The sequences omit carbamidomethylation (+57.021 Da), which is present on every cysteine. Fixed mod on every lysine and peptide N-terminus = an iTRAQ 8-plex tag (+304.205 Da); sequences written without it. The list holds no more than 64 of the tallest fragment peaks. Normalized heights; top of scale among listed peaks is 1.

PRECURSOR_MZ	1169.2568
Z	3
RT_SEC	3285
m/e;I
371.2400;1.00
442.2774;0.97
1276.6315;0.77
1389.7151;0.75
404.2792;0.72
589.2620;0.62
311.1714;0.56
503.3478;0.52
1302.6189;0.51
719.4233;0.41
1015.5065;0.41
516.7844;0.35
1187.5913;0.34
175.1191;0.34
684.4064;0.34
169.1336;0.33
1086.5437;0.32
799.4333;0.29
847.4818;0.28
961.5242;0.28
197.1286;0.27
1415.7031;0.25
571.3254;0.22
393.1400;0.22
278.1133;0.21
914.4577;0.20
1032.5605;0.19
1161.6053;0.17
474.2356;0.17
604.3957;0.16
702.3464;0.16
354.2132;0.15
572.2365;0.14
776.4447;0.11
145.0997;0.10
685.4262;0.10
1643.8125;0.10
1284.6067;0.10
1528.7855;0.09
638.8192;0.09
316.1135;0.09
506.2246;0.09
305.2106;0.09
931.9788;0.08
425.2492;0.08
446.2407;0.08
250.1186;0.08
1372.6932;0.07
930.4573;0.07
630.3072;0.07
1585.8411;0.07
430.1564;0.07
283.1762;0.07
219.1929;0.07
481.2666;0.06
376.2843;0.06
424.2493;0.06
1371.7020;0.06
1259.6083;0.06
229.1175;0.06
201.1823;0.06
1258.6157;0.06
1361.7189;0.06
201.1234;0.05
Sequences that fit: {"VVTDGANAEDLPVNYDLLDTATDDLEAPVR": "99%"}
Error: +2.0 ppm
Cleavages seen: 26 of 29
Labelled peaks: internal-PV-CO (169.1336), y1 (175.1191), internal-PV (197.1286), internal-VT (201.1234), internal-DL (229.1175), internal-NY-CO (250.1186), internal-NY (278.1133), intact tag (305.2106), internal-PVN (311.1714), internal-AED (316.1135), y3-NH3 (354.2132), y3 (371.2400), a1 (376.2843), internal-NYD (393.1400), b1 (404.2792), y4-NH3 (425.2492), internal-NAED (430.1564), y4 (442.2774), internal-PVNY (474.2356), b2 (503.3478), internal-NYDL (506.2246), y5 (571.3254), internal-PVNYD (589.2620), b3 (604.3957), y6 (684.4064), internal-PVNYDL (702.3464), b4 (719.4233), b5 (776.4447), y7 (799.4333), b6 (847.4818), y8 (914.4577), b7 (961.5242), y9 (1015.5065), b8 (1032.5605), y10 (1086.5437), b9 (1161.6053), y11 (1187.5913), b10-H2O (1258.6157), b10-NH3 (1259.6083), b10 (1276.6315), y12-H2O (1284.6067), y12 (1302.6189), a11 (1361.7189), b11-H2O (1371.7020), b11-NH3 (1372.6932), b11 (1389.7151), y13 (1415.7031), y14 (1528.7855), b13 (1585.8411), y15 (1643.8125)

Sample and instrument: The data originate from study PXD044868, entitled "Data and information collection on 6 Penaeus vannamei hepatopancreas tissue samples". Sampled organism(s): Penaeus vannamei. The sample: material: hepatopancreas; treatment: white spot syndrome virus infection; time: 12 h post infection. Proteolytic enzyme: trypsin. Analysis was carried out on Q Exactive HF.